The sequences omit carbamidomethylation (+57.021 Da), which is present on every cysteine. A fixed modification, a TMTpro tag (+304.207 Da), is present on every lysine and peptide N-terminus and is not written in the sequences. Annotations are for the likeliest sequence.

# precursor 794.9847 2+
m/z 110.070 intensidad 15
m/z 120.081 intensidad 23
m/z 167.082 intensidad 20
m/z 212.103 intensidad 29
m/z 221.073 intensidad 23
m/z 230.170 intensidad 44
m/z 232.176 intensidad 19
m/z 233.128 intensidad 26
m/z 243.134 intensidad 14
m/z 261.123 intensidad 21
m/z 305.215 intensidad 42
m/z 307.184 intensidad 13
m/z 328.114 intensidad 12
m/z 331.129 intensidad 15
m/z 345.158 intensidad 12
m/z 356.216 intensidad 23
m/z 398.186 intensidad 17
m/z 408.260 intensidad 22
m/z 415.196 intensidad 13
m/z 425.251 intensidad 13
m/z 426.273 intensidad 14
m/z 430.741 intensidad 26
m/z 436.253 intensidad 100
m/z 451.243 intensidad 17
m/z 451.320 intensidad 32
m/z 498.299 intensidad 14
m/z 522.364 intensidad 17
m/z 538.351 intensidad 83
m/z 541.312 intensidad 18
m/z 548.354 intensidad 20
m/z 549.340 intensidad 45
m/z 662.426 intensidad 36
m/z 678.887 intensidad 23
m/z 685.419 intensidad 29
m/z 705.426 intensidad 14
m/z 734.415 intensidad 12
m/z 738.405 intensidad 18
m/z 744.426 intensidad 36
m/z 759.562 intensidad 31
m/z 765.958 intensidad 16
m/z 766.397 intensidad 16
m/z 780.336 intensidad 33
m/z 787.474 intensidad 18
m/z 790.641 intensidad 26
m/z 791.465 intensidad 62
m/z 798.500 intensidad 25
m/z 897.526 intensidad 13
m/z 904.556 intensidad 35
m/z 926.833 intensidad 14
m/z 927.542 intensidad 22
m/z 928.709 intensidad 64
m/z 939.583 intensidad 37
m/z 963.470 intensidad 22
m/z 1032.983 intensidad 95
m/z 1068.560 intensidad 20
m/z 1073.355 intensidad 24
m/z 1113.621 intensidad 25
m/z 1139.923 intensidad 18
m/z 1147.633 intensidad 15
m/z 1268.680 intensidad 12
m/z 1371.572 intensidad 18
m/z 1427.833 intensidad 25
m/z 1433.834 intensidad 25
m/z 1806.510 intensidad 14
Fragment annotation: 436.253 [b1] | 538.351 [y2] | 791.465 [b4] | 549.340 [b2] | 305.215 [tag ion] | 662.426 [b3] | 904.556 [b5] | 451.320 [y1] | 685.419 [y3] | 798.500 [y4] | 120.081 [immonium F] | 356.216 [int(ILE)] | 927.542 [y5] | 408.260 [a1]
Best match: MILELFSK - confident
Modified residues: only the fixed ones
Elemental formula: C62[13C]14H127N11[15N]4O18S
Theoretical neutral mass: 1587.9555 Da
Precursor error: -0.4 ppm
Protein: Glutathione S-transferase omega-1 (GSTO1, P78417)

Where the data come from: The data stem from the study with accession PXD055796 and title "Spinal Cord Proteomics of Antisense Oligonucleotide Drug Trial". The sample under study is from Homo sapiens. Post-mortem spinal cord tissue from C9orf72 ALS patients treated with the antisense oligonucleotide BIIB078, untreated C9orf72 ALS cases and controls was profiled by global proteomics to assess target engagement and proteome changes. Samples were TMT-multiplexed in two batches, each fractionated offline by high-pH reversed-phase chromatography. Experimental condition: run type: fraction series; material: spinal cord tissue; extract: high-pH reversed-phase peptide fraction; fraction: 55. Digestion protease: trypsin. These are HCD spectra acquired on Orbitrap Astral.